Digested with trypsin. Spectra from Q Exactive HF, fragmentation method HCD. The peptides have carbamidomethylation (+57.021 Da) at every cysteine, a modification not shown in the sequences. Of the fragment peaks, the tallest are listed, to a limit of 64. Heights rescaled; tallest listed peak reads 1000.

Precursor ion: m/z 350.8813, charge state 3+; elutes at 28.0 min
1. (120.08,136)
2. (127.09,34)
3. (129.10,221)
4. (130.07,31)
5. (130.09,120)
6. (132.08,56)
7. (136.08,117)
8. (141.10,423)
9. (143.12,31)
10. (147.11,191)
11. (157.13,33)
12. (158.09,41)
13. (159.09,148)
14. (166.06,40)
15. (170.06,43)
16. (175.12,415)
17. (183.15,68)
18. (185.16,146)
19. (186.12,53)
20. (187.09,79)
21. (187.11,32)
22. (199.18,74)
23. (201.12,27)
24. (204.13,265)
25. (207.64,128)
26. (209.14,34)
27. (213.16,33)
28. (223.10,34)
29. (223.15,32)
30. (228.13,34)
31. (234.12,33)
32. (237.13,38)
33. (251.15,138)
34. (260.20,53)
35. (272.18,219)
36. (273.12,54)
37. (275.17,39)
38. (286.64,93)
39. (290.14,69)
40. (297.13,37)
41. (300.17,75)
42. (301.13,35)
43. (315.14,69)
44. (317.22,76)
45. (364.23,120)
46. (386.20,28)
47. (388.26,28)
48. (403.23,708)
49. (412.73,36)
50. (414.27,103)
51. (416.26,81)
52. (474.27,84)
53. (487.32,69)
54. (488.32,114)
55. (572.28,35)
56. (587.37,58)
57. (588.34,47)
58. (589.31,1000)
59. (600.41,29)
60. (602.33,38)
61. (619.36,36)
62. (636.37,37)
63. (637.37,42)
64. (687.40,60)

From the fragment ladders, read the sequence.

The precursor ion at m/z 350.8813 carries charge 3+, so its neutral mass is 1049.622 Da.

The y-ion series, read from the C-terminus, with a start of 19.018 (water plus a proton):
y1 147.11: +128.09 = K
y2 204.13: +57.02 = G
y3 317.22: +113.09 = L/I
y4 414.27: +97.05 = P
y6 588.34: +174.07 = possibly S + S
y7 687.40: +99.06 = V
Step from the final y ion to the whole peptide (MH+): 363.23 = a stretch that the mass alone does not identify

b-ion ladder, read starting at the N-terminus, from a single proton (1.007):
b(n) 364.23: +363.22 = a stretch that the mass alone does not identify
b(n) 637.37: +273.14 = a stretch that the mass alone does not identify

These singly charged ions give only part of the sequence: (363.22 Da)V(174.07 Da)PLGK. L is written for L/I.

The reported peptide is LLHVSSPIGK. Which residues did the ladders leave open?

363.22 Da is LLH, whose residues add up to 363.227.
174.07 Da is SS, whose residues add up to 174.064.
Peptide mass: 1049.623 Da (calculated).

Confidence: 0.99
Peak assignments: 147.11 is y1, 204.13 is y2, 317.22 is y3, 414.27 is y4, 207.64 is y4 2+, 588.34 is y6, 687.40 is y7, 412.73 is y8 2+, 364.23 is b3, 637.37 is b6, 129.10 is y1-H2O, 130.09 is y1-NH3, 186.12 is y2-H2O, 187.11 is y2-NH3, 619.36 is b6-H2O, 199.18 is a2